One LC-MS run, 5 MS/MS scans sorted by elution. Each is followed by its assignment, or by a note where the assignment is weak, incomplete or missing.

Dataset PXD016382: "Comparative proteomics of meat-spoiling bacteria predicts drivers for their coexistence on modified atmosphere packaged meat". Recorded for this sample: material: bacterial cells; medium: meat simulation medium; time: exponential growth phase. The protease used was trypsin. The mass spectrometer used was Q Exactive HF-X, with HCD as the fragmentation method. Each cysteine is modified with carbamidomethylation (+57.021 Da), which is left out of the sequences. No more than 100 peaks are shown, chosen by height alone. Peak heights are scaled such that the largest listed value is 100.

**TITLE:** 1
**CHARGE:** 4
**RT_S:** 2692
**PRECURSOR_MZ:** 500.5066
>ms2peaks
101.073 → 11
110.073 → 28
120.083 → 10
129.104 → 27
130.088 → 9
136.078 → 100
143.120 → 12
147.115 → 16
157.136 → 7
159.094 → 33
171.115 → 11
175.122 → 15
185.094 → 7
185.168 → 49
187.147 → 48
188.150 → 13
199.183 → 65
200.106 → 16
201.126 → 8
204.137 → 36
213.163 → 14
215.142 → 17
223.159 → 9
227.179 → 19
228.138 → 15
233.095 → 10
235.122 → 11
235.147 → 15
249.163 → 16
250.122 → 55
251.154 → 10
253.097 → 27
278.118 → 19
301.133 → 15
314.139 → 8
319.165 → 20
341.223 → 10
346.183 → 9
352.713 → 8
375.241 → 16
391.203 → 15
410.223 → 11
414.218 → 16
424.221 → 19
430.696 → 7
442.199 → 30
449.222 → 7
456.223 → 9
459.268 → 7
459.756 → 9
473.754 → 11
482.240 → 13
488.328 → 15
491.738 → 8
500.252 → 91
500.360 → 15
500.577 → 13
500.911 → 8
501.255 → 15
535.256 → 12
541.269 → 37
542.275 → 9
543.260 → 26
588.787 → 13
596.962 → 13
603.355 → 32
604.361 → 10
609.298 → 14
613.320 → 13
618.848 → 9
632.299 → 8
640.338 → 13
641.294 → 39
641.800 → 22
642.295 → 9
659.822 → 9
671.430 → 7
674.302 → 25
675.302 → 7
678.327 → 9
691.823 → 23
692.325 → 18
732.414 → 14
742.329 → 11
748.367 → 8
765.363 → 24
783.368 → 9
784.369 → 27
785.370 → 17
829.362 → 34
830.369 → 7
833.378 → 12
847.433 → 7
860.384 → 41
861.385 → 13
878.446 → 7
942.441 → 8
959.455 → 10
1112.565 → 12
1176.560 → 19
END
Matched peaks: 147.115 [y1 +K], 204.137 [y2 +G], 319.165 [y3 +N[Deamidated]], 833.378 [y7], 535.256 [y9++ +HV], 641.294 [y11++ +PD], 691.823 [y12++ +T], 748.367 [y13++ +I], 227.179 [b2 +LL], 341.223 [b3 +N], 129.104 [y1-H2O], 130.088 [y1-NH3], 609.298 [y11-CH4SO++], 632.299 [y11-H2O++], 659.822 [y12-CH4SO++], 199.183 [a2], 314.139 [internal TPD], 391.203 [internal LNY], 449.222 [internal PDHV], 110.073 [Imm-H], 136.078 [Imm-Y], 641.800 [y11++ iso1], 692.325 [y12++ iso1]
What it could be:
1. LLNYITPDHVHVM[Oxidation]MN[Deamidated]GK	weak, 55%
2. LLNYITPDHVHVMM[Oxidation]N[Deamidated]GK	weak, 45%
The doubt is over which residue is modified.

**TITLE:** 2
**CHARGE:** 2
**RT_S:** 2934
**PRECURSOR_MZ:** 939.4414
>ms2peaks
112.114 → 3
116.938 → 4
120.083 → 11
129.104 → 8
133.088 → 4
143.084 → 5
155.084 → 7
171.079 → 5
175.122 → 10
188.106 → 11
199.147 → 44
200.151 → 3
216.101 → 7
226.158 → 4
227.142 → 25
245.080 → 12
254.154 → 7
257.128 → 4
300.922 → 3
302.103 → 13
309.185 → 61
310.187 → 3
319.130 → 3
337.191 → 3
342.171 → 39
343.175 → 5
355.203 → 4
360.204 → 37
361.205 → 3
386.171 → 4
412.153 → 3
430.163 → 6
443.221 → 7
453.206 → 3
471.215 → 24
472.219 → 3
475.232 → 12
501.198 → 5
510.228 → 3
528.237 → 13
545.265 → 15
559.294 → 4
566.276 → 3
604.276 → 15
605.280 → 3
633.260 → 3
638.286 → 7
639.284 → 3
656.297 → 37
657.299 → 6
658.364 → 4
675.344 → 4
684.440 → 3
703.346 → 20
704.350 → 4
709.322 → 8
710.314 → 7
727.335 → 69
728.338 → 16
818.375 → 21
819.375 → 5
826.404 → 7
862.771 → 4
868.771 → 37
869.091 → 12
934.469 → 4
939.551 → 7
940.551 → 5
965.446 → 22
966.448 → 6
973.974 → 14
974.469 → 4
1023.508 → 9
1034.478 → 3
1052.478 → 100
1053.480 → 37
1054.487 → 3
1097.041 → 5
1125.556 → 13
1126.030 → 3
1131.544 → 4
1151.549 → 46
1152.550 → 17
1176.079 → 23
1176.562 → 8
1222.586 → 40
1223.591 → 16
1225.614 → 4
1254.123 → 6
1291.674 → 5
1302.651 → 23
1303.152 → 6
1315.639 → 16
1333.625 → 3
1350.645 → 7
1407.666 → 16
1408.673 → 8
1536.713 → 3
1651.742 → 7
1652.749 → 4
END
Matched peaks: 175.122 [y1 +R], 360.204 [y3 +GQ], 475.232 [y4 +D], 604.276 [y5 +E], 703.346 [y6 +V], 818.375 [y7 +D], 965.446 [y8 +F], 1052.478 [y9 +S], 1151.549 [y10 +V], 1222.586 [y11 +A], 1350.645 [y12 +Q], 1407.666 [y13 +G], 1536.713 [y14 +E], 1651.742 [y15 +D], 227.142 [b2 +[Delta:H(2)C(2)]-SL], 342.171 [b3 +D], 471.215 [b4 +E], 528.237 [b5 +G], 656.297 [b6 +Q], 727.335 [b7 +A], 826.404 [b8 +V], 1333.625 [y12-NH3], 453.206 [b4-H2O], 510.228 [b5-H2O], 638.286 [b6-H2O], 709.322 [b7-H2O], 710.314 [b7-NH3], 199.147 [a2], 443.221 [a4], 245.080 [internal DE], 257.128 [internal GQA], 302.103 [internal DEG], 386.171 [internal EGQA], 430.163 [internal DEGQ], 120.083 [Imm-F], 200.151 [a2 iso1], 343.175 [b3 iso1], 361.205 [y3 iso1], 472.219 [b4 iso1], 605.280 [y5 iso1], 639.284 [b6-H2O iso1], 657.299 [b6 iso1], 704.350 [y6 iso1], 728.338 [b7 iso1], 819.375 [y7 iso1], 966.448 [y8 iso1], 1053.480 [y9 iso1], 1054.487 [y9 iso2], 1152.550 [y10 iso1], 1223.591 [y11 iso1], 1408.673 [y13 iso1], 1652.749 [y15 iso1]
What it could be:
1. [Delta:H(2)C(2)]-SLDEGQAVSFDVEDGQR	strong, 85%
2. none of these	very weak, 15%
Modifications: an acetaldehyde adduct on the N-terminus; Calculated monoisotopic mass: 1876.8439 Da; Precursor error: +13.0 ppm; Share of listed intensity explained: 68%

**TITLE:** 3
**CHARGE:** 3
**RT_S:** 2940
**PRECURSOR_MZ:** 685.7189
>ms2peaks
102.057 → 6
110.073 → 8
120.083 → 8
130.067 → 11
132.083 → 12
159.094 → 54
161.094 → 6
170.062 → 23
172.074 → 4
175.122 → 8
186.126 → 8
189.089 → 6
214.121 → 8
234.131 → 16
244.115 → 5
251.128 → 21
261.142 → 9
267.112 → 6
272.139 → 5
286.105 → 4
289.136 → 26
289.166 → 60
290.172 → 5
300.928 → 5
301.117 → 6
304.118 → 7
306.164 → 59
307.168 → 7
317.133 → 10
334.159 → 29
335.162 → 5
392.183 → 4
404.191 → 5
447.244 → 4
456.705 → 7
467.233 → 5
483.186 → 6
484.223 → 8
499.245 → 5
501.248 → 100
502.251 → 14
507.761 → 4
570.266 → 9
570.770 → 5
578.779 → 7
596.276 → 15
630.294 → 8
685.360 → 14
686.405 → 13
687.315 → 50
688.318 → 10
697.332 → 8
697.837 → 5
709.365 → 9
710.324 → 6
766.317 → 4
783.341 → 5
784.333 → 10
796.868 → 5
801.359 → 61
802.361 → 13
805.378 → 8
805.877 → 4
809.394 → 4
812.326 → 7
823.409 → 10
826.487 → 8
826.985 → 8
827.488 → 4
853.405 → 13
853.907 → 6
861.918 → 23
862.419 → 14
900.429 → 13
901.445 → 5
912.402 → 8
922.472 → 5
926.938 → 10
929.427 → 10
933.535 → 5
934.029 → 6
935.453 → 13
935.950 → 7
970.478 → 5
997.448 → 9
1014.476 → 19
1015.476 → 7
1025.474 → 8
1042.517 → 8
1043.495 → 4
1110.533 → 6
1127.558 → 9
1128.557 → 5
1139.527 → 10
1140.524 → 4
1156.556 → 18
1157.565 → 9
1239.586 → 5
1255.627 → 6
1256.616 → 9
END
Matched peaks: 175.122 [y1 +R], 826.487 [y14++], 933.535 [y16++ +DV], 189.089 [b2 +TS], 304.118 [b3 +D], 286.105 [b3-H2O], 161.094 [a2], 102.057 [Imm-E], 110.073 [Imm-H], 826.985 [y14++ iso1], 827.488 [y14++ iso2], 934.029 [y16++ iso1]
What it could be:
1. TSDVSSILIEKDHLIVER at M+1	very weak, 30%
2. none of these	moderate, 70%

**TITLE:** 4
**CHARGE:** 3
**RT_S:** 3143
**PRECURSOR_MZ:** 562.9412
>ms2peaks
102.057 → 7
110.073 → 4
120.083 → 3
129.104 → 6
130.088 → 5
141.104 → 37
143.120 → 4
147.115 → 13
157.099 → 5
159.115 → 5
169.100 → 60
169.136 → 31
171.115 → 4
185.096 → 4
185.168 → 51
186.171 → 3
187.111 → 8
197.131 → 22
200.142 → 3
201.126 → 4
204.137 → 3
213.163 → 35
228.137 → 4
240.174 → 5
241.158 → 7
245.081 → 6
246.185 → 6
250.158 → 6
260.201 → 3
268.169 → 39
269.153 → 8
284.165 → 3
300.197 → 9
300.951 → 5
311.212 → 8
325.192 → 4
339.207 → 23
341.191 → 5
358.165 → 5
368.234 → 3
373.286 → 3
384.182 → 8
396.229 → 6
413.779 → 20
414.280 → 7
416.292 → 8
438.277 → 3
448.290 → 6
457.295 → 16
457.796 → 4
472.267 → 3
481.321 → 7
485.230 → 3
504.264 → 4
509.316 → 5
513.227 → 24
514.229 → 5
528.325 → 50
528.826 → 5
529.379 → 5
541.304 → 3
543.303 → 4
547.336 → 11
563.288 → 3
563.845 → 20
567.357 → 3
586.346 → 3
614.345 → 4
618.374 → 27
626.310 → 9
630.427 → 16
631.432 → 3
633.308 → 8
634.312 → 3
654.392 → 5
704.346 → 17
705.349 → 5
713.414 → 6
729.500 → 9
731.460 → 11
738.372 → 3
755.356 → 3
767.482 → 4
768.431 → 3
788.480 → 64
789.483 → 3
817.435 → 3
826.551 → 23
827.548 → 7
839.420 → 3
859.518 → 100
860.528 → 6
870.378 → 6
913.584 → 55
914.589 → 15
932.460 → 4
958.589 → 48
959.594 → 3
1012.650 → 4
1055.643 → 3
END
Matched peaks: 147.115 [y1 +K], 204.137 [y2 +G], 504.264 [y4 +YH], 633.308 [y5 +E], 704.346 [y6 +A], 817.435 [y7 +L], 932.460 [y8 +D], 269.153 [b2 +[Delta:H(2)C(2)]-IE], 384.182 [b3 +D], 513.227 [b4 +E], 626.310 [b5 +L], 755.356 [b6 +E], 870.378 [b7 +D], 129.104 [y1-H2O], 130.088 [y1-NH3], 187.111 [y2-NH3], 241.158 [a2], 485.230 [a4], 102.057 [Imm-E], 110.073 [Imm-H], 514.229 [b4 iso1], 634.312 [y5 iso1], 705.349 [y6 iso1]
What it could be:
1. [Delta:H(2)C(2)]-IEDELEDLAEYHGK	weak, 40%
2. none of these	weak, 60%

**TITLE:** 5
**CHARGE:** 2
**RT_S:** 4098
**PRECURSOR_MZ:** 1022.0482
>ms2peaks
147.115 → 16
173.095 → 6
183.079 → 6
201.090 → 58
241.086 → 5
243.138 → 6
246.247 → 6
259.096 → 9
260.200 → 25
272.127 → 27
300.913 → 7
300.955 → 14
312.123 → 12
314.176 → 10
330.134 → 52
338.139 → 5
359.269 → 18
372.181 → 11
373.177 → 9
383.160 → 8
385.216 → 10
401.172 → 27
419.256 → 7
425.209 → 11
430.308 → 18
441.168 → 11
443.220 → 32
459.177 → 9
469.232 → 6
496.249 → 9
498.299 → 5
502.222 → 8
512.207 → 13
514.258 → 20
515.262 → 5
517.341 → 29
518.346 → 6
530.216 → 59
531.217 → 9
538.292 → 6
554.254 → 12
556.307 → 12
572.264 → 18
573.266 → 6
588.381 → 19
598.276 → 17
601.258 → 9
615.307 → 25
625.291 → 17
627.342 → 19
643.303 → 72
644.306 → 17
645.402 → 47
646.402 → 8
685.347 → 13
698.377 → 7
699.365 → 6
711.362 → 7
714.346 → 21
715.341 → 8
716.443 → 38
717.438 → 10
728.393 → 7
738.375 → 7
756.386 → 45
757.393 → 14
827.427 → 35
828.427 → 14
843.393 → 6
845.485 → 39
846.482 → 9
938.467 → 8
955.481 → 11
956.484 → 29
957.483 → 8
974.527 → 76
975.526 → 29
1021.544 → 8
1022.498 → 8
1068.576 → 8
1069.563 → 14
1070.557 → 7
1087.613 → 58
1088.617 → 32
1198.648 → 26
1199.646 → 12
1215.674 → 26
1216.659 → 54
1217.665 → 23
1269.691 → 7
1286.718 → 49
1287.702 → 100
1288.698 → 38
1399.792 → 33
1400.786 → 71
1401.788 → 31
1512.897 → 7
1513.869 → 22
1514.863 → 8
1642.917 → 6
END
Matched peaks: 147.115 [y1 +K], 260.200 [y2 +I], 359.269 [y3 +V], 430.308 [y4 +A], 517.341 [y5 +S], 588.381 [y6 +A], 645.402 [y7 +G], 716.443 [y8 +A], 845.485 [y9 +E], 974.527 [y10 +E], 1087.613 [y11 +L], 1216.659 [y12 +Q[Deamidated]], 1287.702 [y13 +A], 1400.786 [y14 +L], 1513.869 [y15 +I], 1642.917 [y16 +E], 201.090 [b2 +AE], 272.127 [b3 +A], 401.172 [b4 +E], 530.216 [b5 +E], 643.303 [b6 +I], 756.386 [b7 +L], 827.427 [b8 +A], 1069.563 [b10 +Q[Deamidated]L], 1198.648 [y12-H2O], 1269.691 [y13-H2O], 183.079 [b2-H2O], 383.160 [b4-H2O], 512.207 [b5-H2O], 625.291 [b6-H2O], 738.375 [b7-H2O], 938.467 [b9-H2O], 173.095 [a2], 373.177 [a4], 502.222 [a5], 615.307 [a6], 728.393 [a7], 241.086 [internal EE-H2O], 243.138 [internal EI], 259.096 [internal EE], 312.123 [internal EAE-H2O], 314.176 [internal LAQ[Deamidated]], 330.134 [internal EAE], 372.181 [internal EEI], 443.220 [internal AEEI], 459.177 [internal EAEE], 518.346 [y5 iso1], 531.217 [b5 iso1], 644.306 [b6 iso1], 646.402 [y7 iso1], 757.393 [b7 iso1], 828.427 [b8 iso1], 846.482 [y9 iso1], 975.526 [y10 iso1], 1070.557 [b10 iso1], 1088.617 [y11 iso1], 1199.646 [y12-H2O iso1], 1217.665 [y12 iso1], 1288.698 [y13 iso1], 1401.788 [y14 iso1], 1514.863 [y15 iso1]
What it could be:
1. AEAEEILAQ[Deamidated]LEEAGASAVIK	moderate, 80%
2. AEAEEILAQLEEAGASAVIK at M+1	very weak, 20%
Deamidation and a 13C precursor both add about 1 Da.